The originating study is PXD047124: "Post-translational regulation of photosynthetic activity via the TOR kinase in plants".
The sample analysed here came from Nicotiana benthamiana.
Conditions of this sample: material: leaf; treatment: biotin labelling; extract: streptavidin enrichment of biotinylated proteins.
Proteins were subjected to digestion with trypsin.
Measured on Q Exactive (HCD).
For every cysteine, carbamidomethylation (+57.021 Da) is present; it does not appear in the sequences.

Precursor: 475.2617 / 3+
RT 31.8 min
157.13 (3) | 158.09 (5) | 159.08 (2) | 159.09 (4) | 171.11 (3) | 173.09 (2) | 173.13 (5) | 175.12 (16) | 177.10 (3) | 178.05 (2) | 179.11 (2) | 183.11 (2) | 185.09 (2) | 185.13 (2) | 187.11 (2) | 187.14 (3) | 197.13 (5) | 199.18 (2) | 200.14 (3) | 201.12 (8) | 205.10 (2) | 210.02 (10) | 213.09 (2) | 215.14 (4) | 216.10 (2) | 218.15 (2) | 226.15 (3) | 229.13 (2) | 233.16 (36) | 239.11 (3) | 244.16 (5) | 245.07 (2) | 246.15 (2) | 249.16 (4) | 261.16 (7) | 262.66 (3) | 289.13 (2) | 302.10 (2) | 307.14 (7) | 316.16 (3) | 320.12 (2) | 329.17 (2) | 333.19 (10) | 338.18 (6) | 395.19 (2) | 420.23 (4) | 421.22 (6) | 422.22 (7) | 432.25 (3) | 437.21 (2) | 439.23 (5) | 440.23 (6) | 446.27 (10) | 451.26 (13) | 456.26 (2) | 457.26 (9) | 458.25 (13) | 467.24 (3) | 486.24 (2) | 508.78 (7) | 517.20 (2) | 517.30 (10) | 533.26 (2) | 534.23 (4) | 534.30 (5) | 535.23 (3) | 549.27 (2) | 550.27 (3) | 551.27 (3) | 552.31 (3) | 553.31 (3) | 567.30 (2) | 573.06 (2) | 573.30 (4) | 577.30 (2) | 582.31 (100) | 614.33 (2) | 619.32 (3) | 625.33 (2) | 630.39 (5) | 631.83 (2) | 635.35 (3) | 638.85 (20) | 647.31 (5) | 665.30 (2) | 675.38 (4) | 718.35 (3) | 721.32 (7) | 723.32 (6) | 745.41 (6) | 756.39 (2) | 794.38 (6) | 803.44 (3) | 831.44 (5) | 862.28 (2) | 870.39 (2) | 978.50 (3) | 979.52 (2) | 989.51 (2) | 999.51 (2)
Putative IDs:
- FIFDRDIAISAR: 0.99
Calculated mass: 1422.7619 Da
Intensity explained: 51%
Precursor neutral mass: 1422.763 Da
What each peak is: 175.12 [y(1)+ +R], 246.15 [y(2)+ +A], 333.19 [y(3)+ +S], 446.27 [y(4)+ +I], 517.30 [y(5)+ +A], 630.39 [y(6)+ +I], 745.41 [y(7)+ +D], 451.26 [y(8)++ +R], 508.78 [y(9)++ +D], 582.31 [y(10)++ +F], 638.85 [y(11)++ +I], 261.16 [b(2)+ +FI], 794.38 [b(6)+], 978.50 [b(8)+ +IA], 625.33 [b(11)++ +ISA], 158.09 [y(1)-NH3+], 229.13 [y(2)-NH3+], 316.16 [y(3)-NH3+], 999.51 [y(9)-NH3+], 573.30 [y(10)-H2O++], 233.16 [a(2)+], 157.13 [internal IA-CO], 159.08 [internal SA], 185.13 [internal IA], 456.26 [internal RDIA]
Probably co-isolated: SLHTLFGDELCK, charge 3, m/z 473.90; its peaks: 201.12 [b(2)+], 307.14 [y(2)+], 338.18 [b(3)+], 420.23 [y(3)+], 439.23 [b(4)+], 549.27 [y(4)+], 552.31 [b(5)+], 721.32 [y(6)+]